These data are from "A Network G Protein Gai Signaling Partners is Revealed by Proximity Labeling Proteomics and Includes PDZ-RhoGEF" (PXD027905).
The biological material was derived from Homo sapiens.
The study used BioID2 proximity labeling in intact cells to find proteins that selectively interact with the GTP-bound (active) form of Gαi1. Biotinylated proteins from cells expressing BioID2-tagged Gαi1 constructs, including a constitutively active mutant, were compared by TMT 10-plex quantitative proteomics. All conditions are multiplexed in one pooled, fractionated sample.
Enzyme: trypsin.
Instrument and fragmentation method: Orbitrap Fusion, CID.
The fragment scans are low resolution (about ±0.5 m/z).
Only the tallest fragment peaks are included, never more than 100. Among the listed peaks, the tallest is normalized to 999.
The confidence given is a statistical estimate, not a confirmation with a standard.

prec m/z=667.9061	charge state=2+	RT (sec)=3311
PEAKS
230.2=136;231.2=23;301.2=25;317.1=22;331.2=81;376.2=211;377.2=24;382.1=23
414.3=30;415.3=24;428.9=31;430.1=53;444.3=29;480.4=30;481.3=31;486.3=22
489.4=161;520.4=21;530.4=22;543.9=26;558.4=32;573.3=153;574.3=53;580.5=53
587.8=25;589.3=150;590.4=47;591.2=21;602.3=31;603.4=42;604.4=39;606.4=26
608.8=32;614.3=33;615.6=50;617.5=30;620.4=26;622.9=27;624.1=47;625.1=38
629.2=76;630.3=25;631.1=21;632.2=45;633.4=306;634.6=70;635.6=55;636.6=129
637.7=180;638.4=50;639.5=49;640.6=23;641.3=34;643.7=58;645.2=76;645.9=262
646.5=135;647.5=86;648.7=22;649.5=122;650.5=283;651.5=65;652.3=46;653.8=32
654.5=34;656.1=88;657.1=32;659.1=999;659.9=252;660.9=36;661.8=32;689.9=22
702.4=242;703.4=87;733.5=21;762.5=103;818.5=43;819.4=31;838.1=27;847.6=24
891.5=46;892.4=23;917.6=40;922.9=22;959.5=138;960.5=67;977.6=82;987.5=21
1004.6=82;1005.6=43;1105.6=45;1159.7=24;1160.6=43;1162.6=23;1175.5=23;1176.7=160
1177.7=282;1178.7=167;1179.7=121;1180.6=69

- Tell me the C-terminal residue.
  Residue: lysine (K).

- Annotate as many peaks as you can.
  659.1 p-H2O++; 633.4 y3+; 702.4 b4+; 376.2 y1+; 573.3 b3+; 959.5 b6+; 762.5 y4+; 703.4 b4+ iso1; 1004.6 y6+; 331.2 b1+; 634.6 y3+ iso1; 960.5 b6+ iso1; 574.3 b3+ iso1; 891.5 y5+; 1005.6 y6+ iso1; 444.3 b2+; 377.2 y1+ iso1; 892.4 y5+ iso1; 987.5 y6-NH3+

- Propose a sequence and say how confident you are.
  1) (+229.16)-TLEETRK(+229.16), 0.90

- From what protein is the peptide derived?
  TATA element modulatory factor (TMF1, P82094), residues 880 to 886.